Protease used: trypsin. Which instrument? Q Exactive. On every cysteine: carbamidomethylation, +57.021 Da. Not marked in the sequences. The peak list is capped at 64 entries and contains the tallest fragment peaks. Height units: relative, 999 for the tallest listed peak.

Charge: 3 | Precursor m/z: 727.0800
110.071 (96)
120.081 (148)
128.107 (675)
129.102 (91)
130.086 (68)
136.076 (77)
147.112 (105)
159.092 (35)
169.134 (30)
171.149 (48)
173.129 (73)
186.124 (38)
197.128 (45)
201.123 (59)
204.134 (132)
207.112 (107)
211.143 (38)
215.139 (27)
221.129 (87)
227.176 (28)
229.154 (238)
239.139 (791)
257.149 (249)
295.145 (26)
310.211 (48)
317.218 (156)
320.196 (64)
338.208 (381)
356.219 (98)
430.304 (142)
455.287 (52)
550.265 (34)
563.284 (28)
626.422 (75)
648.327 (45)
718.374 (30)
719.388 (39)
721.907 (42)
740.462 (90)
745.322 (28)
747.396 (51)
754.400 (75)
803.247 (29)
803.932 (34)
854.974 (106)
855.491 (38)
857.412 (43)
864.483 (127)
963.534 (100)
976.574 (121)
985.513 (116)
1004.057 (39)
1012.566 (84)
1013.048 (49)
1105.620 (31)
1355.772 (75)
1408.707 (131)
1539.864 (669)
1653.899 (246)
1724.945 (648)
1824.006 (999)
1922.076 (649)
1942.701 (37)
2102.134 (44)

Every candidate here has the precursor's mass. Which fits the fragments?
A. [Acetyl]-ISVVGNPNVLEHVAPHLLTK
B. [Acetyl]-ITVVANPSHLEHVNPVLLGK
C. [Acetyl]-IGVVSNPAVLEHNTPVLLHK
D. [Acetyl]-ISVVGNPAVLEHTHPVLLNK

B, that is, [Acetyl]-ITVVANPSHLEHVNPVLLGK. b and y ions matched in the spectrum: 2 for A, 17 for B, 2 for C and 2 for D.

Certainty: 85%
What each peak is: imm H 110.071 | a1 128.107 | y1-H2O 129.102 | y1-NH3 130.086 | y1 147.112 | int(PV-CO) 169.134 | int(TV-CO) 173.129 | y2-H2O 186.124 | int(PV) 197.128 | int(TV) 201.123 | y2 204.134 | int(LL) 227.176 | a2 229.154 | b2-H2O 239.139 | b2 257.149 | int(PVL) 310.211 | y3 317.218 | b3-H2O 338.208 | b3 356.219 | y4 430.304 | b4 455.287 | y6 626.422 | y13 2+ 721.907 | y7 740.462 | y19-NH3 2+ 1004.057 | y19 2+ 1012.566 | y10 1105.620 | y12 1355.772 | y14 1539.864 | y15 1653.899 | y16 1724.945 | y17 1824.006